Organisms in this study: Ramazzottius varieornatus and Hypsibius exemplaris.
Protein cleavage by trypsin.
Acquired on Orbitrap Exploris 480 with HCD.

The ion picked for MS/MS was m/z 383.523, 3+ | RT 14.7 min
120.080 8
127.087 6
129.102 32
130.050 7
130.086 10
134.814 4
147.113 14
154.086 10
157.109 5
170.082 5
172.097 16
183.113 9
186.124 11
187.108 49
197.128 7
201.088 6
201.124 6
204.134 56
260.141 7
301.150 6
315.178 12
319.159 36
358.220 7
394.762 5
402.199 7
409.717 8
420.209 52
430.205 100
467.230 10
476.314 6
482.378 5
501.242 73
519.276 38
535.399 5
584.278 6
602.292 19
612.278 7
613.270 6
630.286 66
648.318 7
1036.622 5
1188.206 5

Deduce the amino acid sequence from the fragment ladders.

For the precursor at m/z 383.523 in charge state 3+, the neutral mass is 1147.547 Da.

y ladder from the C-terminus, baseline water + proton = 19.018:
y1 147.113: +128.095 = K
y2 204.134: +57.021 = G
y3 319.159: +115.025 = perhaps D
y4 420.209: +101.050 = T
y5 519.276: +99.067 = V
y6 648.318: +129.042 = E
Between the last y ion and the whole peptide (MH+): 500.24 = an unresolved gap

b series (read from the N-terminus; start 1.007, a proton):
b ion 315.178: +314.171 = a mass that would fit K + W
b ion 430.205: +115.027 = D
b ion 501.242: +71.037 = A
b ion 630.286: +129.044 = E

What the steps support is [314.171]DAEVT[115.025]GK; they leave the rest open.

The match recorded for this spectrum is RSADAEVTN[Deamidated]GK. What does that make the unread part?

- RSA: calculated 314.170, observed 314.171
- N[Deamidated]: calculated 115.027, observed 115.025
The peptide's calculated mass is 1147.547 Da.

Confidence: very strong
Fragment assignments:
| m/z | ion |
|---|---|
| 147.113 | y1 |
| 204.134 | y2 |
| 319.159 | y3 |
| 420.209 | y4 |
| 519.276 | y5 |
| 260.141 | y5^2+ |
| 648.318 | y6 |
| 315.178 | b3 |
| 430.205 | b4 |
| 501.242 | b5 |
| 630.286 | b6 |
| 129.102 | y1-H2O |
| 130.086 | y1-NH3 |
| 186.124 | y2-H2O |
| 187.108 | y2-NH3 |
| 301.150 | y3-H2O |
| 402.199 | y4-H2O |
| 612.278 | b6-H2O |
| 602.292 | a6 |
| 183.113 | int VT-H2O |
| 201.088 | int AE |
| 201.124 | int VT |